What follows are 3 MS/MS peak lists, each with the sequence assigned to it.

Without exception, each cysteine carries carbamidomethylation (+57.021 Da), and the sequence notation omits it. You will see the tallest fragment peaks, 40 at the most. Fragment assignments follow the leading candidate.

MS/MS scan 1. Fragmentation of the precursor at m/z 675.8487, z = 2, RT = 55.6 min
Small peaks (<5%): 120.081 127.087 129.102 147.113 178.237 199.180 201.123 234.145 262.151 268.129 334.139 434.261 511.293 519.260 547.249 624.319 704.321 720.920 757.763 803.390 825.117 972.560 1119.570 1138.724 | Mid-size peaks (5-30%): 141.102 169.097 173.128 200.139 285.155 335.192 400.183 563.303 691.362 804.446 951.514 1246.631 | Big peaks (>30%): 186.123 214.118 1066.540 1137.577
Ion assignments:
y_1 +K	147.11
y_2 +S	234.15
y_3 +T	335.19
y_4 +V	434.26
y_5 +E	563.30
y_6 +Q	691.36
y_7 +L	804.45
y_8 +F	951.51
y_9 +D	1066.54
y_10 +A	1137.58
b_2 +NV	214.12
b_3 +A	285.16
b_4 +D	400.18
b_5 +F	547.25
y_1-H2O	129.10
y_10-H2O	1119.57
b_3-NH3	268.13
a_2	186.12
a_5	519.26
int. VT-CO	173.13
int. VT	201.12
int. ADF	334.14
Imm-F	120.08
Putative peptide: NVADFLQEVTSK (prob. 0.99)
Neutral mass: 1349.683 Da
Residues whose order the peaks leave open: N1-V2

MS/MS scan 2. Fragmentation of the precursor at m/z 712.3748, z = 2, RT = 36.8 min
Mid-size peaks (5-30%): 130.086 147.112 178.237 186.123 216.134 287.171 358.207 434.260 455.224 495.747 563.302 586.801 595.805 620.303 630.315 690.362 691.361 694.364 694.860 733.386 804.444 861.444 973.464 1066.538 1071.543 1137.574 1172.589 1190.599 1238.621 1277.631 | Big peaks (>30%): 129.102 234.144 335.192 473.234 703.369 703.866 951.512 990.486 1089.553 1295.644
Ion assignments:
y_1 +K	147.11
y_2 +S	234.14
y_3 +T	335.19
y_4 +V	434.26
y_5 +E	563.30
y_6 +Q	691.36
y_7 +L	804.44
y_8 +F	951.51
y_9 +D	1066.54
y_10 +A	1137.57
y_11 +T	1238.62
y_12 +G	1295.64
b_2 +KG	186.12
b_3 +T	287.17
b_4 +A	358.21
b_5 +D	473.23
b_6 +F	620.30
b_7 +L	733.39
b_8 +Q	861.44
b_9 +E	990.49
b_9²⁺	495.75
b_10 +V	1089.55
b_11 +T	1190.60
b_11²⁺	595.81
b_12 +S	1277.63
y_1-H2O	129.10
y_1-NH3	130.09
y_2-H2O	216.13
b_5-H2O	455.22
b_9-NH3	973.46
b_10-H2O	1071.54
b_11-H2O	1172.59
b_11-H2O²⁺	586.80
b_12-H2O²⁺	630.32
precursor-H2O²⁺	703.37
precursor-NH3²⁺	703.87
Putative peptide: KGTADFLQEVTSK (prob. 0.99)
Neutral mass: 1422.735 Da
Residues whose order the peaks leave open: none

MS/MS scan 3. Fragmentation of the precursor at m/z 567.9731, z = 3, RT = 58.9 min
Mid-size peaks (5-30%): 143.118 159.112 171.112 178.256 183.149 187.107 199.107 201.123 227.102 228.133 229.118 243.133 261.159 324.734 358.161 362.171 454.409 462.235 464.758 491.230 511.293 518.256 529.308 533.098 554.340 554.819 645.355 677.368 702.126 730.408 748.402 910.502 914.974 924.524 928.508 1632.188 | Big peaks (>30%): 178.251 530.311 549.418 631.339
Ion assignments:
y_4	518.26
y_5 +I	631.34
y_6 +V	730.41
y_8 +PT	928.51
y_8²⁺	464.76
b_2 +AV	171.11
b_6	645.36
y_8-H2O	910.50
a_2	143.12
int. DLE	358.16
int. FVD	362.17
Putative peptide: AVFVDLEPTVIDEVR (prob. 0.90)
Neutral mass: 1700.897 Da
Residues whose order the peaks leave open: A1-V2, F3-L6, P8-T9, D12-R15

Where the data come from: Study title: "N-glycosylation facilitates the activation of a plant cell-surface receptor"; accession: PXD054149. The biological source of the sample is Arabidopsis thaliana. The study investigates how N-glycosylation of the plant receptor kinase MIK2 promotes recognition of SCOOP peptides and co-receptor BAK1 binding. MIK2-HA was immunopurified from transgenic Arabidopsis seedlings and its N-glycosylation sites were mapped by LC-MS/MS; a single run is provided. Proteins were digested with trypsin. Instrument: Orbitrap Fusion Lumos, HCD.